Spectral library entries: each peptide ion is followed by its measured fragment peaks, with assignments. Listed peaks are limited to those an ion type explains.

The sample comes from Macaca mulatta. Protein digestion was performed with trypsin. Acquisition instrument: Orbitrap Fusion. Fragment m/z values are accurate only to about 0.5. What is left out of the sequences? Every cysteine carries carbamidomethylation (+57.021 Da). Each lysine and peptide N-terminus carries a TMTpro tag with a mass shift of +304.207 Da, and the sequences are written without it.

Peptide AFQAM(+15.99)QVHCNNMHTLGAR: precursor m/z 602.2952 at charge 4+
376.32 | 8 b1; 416.29 | 13 y4; 517.37 | 35 y5; 518.35 | 12 y5 isotope;
523.41 | 13 b2; 586.98 | 100 y10++; 630.87 | 20 b13+++; 636.37 | 8 y6-H2O;
651.53 | 20 b3; 652.44 | 9 b3 isotope; 654.38 | 18 y6; 655.40 | 7 y6 isotope;
655.84 | 23 y11++; 722.42 | 16 b4; 723.45 | 7 b4 isotope; 811.46 | 17 b11++;
869.47 | 9 b5; 876.97 | 13 b12++
Reliability: high, 99%

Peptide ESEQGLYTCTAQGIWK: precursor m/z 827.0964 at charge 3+
451.37 | 18 y1; 452.23 | 5 y1 isotope; 637.45 | 100 y2; 638.41 | 25 y2 isotope;
650.36 | 2 b3; 737.58 | 3 b10++; 750.51 | 7 y3; 763.91 | 11 b11-H2O++;
778.37 | 4 b4; 807.57 | 17 y4; 808.56 | 4 y4 isotope; 818.40 | 4 b5-NH3;
865.44 | 39 b13++; 922.01 | 44 b14++; 935.69 | 5 y5; 948.64 | 10 b6;
949.49 | 3 b6 isotope; 1111.64 | 11 b7; 1112.59 | 3 b7 isotope; 1212.71 | 3 b8;
1372.67 | 3 b9; 1544.73 | 2 b11; 1545.80 | 2 b11 isotope
Reliability: high, 99%

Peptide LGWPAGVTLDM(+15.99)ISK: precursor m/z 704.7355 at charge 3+
451.32 | 29 y1; 493.34 | 4 b7++; 538.38 | 100 y2; 543.82 | 5 b8++;
564.41 | 5 y7++; 591.39 | 16 b9-H2O++; 651.47 | 15 y3; 652.42 | 4 y3 isotope;
657.87 | 5 b10++; 661.39 | 21 b3; 662.40 | 7 b3 isotope; 731.43 | 32 b11++;
787.95 | 39 b12++; 798.48 | 3 y4; 829.50 | 5 b5; 830.49 | 3 b5 isotope;
831.48 | 19 b13++; 913.53 | 9 y5; 985.61 | 21 b7; 986.67 | 12 b7 isotope;
1086.74 | 5 b8; 1199.80 | 6 b9; 1200.75 | 4 b9 isotope
Reliability: high, 99%